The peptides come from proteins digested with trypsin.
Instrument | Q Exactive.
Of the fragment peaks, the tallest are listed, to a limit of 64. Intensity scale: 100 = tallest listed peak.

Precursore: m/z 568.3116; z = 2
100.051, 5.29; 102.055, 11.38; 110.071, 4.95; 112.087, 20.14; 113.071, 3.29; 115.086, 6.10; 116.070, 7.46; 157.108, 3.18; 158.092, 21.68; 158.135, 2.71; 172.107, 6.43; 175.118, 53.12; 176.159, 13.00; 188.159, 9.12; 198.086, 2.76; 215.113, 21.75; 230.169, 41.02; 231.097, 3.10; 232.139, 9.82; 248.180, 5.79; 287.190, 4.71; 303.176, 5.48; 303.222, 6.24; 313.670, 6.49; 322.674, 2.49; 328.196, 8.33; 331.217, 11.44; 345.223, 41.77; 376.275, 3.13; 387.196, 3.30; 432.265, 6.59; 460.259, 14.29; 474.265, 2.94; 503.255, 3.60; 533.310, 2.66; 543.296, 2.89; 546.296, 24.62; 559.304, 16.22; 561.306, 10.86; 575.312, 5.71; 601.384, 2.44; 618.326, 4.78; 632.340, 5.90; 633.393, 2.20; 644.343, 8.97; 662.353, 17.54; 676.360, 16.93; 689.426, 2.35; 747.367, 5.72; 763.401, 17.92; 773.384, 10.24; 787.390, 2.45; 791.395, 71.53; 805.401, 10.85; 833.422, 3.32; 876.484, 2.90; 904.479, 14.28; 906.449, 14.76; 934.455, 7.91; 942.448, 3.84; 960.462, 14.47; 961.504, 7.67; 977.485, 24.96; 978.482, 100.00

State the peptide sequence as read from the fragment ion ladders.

A precursor at m/z 568.3116 with charge 2+ means a neutral mass of 1134.609 Da.

Stepping through the y ions from the C-terminus, beginning from water plus a proton (19.018):
y1 175.118: +156.100 = R
y2 232.139: +57.021 = G
y3 345.223: +113.084 = L/I
y4 474.265: +129.042 = E
y5 575.312: +101.047 = T
y6 676.360: +101.048 = T
y7 805.401: +129.041 = E
Subtracting the last y ion from MH+: 330.21 = T with the terminal +229.16

The b-ion series, read from the N-terminus, with a start of 1.007 (one proton):
b1 331.217: +330.210 = T with the terminal +229.16
b2 460.259: +129.042 = E
b3 561.306: +101.047 = T
b4 662.353: +101.047 = T
b5 791.395: +129.042 = E
b6 904.479: +113.084 = L/I
b7 961.504: +57.025 = G
Between the last b ion and the whole peptide (MH+ - H2O): 156.10 = R

This spectrum was matched to (tmt)-TETTEIGR, which has a computed mass of 1134.608 Da. The mass differences alone cannot distinguish L from I.

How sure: 99%
Peak annotations:
175.118 → y1
232.139 → y2
345.223 → y3
474.265 → y4
575.312 → y5
676.360 → y6
805.401 → y7
331.217 → b1
460.259 → b2
561.306 → b3
662.353 → b4
791.395 → b5
904.479 → b6
961.504 → b7
157.108 → y1-H2O
158.092 → y1-NH3
215.113 → y2-NH3
328.196 → y3-NH3
787.390 → y7-H2O
543.296 → b3-H2O
644.343 → b4-H2O
773.384 → b5-H2O
303.222 → a1
432.265 → a2
533.310 → a3
763.401 → a5
876.484 → a6
559.304 → precursor-H2O++
231.097 → ET internal
102.055 → imm(E)
112.087 → imm(R-NH3)
230.169 → whole tag